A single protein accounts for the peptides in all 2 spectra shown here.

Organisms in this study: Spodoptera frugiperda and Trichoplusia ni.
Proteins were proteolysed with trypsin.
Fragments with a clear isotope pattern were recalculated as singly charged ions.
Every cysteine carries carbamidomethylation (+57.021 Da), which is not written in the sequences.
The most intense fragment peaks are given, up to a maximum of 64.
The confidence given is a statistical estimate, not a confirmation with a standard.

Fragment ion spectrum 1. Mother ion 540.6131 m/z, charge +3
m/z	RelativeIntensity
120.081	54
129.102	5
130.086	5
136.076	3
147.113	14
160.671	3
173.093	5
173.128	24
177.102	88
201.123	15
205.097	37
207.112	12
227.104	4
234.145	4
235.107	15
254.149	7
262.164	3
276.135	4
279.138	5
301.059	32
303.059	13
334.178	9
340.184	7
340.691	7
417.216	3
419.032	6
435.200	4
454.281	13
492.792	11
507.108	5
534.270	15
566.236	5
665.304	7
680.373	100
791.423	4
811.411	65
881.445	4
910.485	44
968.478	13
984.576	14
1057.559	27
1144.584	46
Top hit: GFATVSFVMPEHAVK
Match confidence: 0.99
Peak assignments:
mz,ion
680.37,y6
177.10,a2
811.41,y7
120.08,immonium F
1144.58,y10
910.49,y8
205.10,b2
1057.56,y9
173.13,internal TV-CO
235.11,internal SF
201.12,internal TV
534.27,internal PEHAV
147.11,y1
454.28,y4
207.11,internal SF-CO
334.18,internal VSF
340.69,y6++
129.10,y1-H2O
173.09,internal AT
130.09,y1-NH3
435.20,internal PEHA
276.14,b3
227.10,internal PE

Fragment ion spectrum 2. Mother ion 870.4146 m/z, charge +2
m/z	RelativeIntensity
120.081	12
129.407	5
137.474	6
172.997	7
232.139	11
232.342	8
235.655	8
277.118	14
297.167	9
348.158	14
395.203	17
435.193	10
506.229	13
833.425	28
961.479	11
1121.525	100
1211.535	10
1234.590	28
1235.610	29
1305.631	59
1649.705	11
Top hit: SAFEALCQSTHLYGR
Match confidence: 0.99
Peak assignments:
mz,ion
1121.53,y9
1305.63,y11
833.43,y7
1234.59,y10
395.20,y3
277.12,internal FE
506.23,b5
120.08,immonium F
232.14,y2
961.48,y8
435.19,b4

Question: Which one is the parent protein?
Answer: Probable RNA-binding protein 19 (LOC113499013, A0A7E5W3E5, Trichoplusia ni).

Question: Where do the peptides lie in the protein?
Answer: GFATVSFVMPEHAVK (407-421), SAFEALCQSTHLYGR (853-867).

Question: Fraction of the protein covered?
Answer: 30 of 922 residues covered (3%).